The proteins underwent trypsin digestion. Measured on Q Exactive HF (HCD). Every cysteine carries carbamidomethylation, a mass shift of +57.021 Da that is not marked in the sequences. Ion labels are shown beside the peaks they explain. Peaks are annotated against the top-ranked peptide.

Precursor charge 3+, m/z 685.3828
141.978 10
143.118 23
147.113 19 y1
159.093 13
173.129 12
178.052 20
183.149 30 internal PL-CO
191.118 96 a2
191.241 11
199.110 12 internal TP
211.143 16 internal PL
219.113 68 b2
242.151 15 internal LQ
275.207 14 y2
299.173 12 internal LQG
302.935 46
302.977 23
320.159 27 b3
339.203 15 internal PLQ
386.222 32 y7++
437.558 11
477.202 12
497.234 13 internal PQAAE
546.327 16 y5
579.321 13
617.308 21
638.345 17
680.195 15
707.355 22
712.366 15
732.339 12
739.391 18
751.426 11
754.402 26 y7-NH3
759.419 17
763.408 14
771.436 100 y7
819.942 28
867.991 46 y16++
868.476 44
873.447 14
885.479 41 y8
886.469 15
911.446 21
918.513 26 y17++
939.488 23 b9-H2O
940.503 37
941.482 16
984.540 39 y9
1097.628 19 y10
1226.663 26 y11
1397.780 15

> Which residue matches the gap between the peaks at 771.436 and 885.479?
The gap amounts to 114.043; the matching residue is asparagine (N) at residue mass 114.043.

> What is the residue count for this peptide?
19 residues in total.

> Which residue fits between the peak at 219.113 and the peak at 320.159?
The peaks are 101.046 apart, matching threonine (T) with residue mass 101.048.

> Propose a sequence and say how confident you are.
AFTPLQGLEIVNPQAAEKK (very strong, 99%)

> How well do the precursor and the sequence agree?
The theoretical m/z is 685.3809, which gives an error of +2.8 ppm.

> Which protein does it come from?
U4/U6 small nuclear ribonucleoprotein Prp31 (PRPF31, Q8WWY3), residues 453 to 471.

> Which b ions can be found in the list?
b2 and b3.

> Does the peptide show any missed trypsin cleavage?
The number of missed sites is 1: after K18.